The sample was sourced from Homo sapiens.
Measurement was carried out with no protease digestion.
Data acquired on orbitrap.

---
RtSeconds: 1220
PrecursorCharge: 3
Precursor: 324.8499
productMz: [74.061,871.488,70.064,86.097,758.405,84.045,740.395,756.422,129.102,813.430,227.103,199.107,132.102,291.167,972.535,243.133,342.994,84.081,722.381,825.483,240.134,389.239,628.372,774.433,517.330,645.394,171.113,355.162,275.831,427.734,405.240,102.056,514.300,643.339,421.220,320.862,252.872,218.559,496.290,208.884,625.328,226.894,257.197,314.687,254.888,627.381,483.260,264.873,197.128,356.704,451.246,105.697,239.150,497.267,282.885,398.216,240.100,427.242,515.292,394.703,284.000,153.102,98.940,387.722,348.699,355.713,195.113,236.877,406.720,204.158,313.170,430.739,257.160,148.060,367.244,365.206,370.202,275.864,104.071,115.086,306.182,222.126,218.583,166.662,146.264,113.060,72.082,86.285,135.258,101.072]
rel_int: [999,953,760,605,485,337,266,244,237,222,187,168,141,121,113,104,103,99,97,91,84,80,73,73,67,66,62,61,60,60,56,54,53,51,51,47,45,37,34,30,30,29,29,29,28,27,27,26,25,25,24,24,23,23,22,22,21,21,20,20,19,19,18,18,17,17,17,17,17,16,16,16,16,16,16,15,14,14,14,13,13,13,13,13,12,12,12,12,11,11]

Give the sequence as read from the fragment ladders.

The precursor at m/z 324.8499, charge 3+, has a neutral mass of 971.528 Da.

y fragments, read from the C-terminus, starting with one water and one proton (19.018):
y1 132.102: +113.084 = L/I
y3 389.239: +257.137 = a gap that could be E + K, or R + T
y4 517.330: +128.091 = K
y5 645.394: +128.064 = Q
y6 774.433: +129.039 = E
y7 871.488: +97.055 = P
The last y ion falls 101.05 short of MH+, which corresponds to T

From these steps alone: TPEQK{257.137}L. I and L are not distinguished.

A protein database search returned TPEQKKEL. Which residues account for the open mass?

The gap of 257.137 is KE, calculated 257.138.
The whole peptide comes to 971.529 Da, against 971.528 measured.

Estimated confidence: firm
Peaks accounted for: 70.064 immonium P; 74.061 a1; 84.045 immonium E-H2O; 84.081 immonium K-NH3; 86.097 immonium L/I; 101.072 immonium Q; 102.056 immonium E; 132.102 y1; 171.113 a2; 199.107 b2; 227.103 int PE; 243.133 y2-H2O; 257.160 int QK; 257.197 int KK; 291.167 y7+++; 314.687 y5-NH3++; 355.162 int PEQ; 356.704 b6++; 387.722 y6++; 389.239 y3; 421.220 b7++; 427.242 y7-H2O++; 427.734 y7-NH3++; 483.260 int PEQK; 514.300 int EQKK; 517.330 y4; 627.381 y5-H2O; 628.372 y5-NH3; 645.394 y5; 740.395 int PEQKKE; 756.422 y6-H2O; 774.433 y6; 871.488 y7; 972.535 p